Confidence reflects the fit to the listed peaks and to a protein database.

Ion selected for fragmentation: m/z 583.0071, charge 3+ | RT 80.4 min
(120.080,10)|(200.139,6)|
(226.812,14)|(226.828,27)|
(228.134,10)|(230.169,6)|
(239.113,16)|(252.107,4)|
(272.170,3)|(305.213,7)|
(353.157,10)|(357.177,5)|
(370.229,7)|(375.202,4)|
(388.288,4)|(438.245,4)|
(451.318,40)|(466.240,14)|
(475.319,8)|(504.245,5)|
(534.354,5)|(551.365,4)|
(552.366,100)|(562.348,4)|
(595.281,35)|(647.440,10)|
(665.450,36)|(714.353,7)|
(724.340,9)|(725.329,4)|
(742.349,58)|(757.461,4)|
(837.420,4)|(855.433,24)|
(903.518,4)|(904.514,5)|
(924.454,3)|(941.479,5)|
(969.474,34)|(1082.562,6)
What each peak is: 451.318 y1 +K(tmtpro), 552.366 y2 +T, 665.450 y3 +L, 239.113 b2 +TH, 353.157 b3 +N, 466.240 b4 +L, 595.281 b5 +E, 742.349 b6 +F, 855.433 b7 +I, 969.474 b8 +N, 1082.562 b9 +I, 534.354 y2-H2O, 647.440 y3-H2O, 724.340 b6-H2O, 725.329 b6-NH3, 837.420 b7-H2O, 438.245 a4, 714.353 a6, 941.479 a8, 200.139 NL-CO internal, 228.134 NL internal, 252.107 HN internal, 357.177 NLE internal, 375.202 FIN internal, 504.245 NLEF internal, 120.080 Imm-F, 305.213 whole tag
Proposed peptide: THNLEFINILTK(tmtpro)
Conf.: near certain
Mods: a TMTpro tag on K12
Chemical formula: C74[13C]7H132N18[15N]2O22
Calculated mass: 1746.0001 Da
Explained intensity: 84%
Bond coverage: 10 of 11
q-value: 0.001
Measured neutral mass: 1745.999 Da

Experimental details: Digested with trypsin. MS/MS acquired on Orbitrap Fusion Lumos.